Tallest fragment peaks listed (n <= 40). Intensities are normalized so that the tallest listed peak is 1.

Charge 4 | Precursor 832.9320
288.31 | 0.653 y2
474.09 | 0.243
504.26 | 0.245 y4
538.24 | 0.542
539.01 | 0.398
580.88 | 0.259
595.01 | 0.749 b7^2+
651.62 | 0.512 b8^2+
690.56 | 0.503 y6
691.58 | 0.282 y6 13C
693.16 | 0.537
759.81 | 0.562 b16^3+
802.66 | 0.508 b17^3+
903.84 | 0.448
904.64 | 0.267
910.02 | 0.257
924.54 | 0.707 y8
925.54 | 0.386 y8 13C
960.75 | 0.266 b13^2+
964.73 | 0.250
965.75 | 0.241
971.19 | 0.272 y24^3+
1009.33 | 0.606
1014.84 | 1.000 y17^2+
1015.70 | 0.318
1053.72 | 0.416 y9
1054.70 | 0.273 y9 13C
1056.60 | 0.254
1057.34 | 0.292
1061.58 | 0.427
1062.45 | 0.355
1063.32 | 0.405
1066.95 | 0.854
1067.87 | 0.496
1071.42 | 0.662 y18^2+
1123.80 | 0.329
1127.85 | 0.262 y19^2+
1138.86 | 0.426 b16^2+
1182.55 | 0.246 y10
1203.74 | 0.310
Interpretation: [iTRAQ8plex]-NNREEQIITVFRDNLEESFSVSELR (0.99)
Molecular formula: C136[13C]7H230N41[15N]O49
Mass error: -0.4 ppm
Intensity explained: 52%
From protein: Endoribonuclease LACTB2 (Lactb2, Q561R9)
Residues: 218-242

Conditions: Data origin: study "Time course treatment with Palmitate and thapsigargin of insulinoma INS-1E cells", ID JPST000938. The sample is from Rattus rattus. Conditions of this sample: material: INS-1E insulinoma cells; strain: INS-1E. The protein sample was treated with trypsin for digestion. Acquisition details: instrument LTQ Orbitrap Velos, fragmentation CID. Fragment m/z values are accurate only to about 0.5.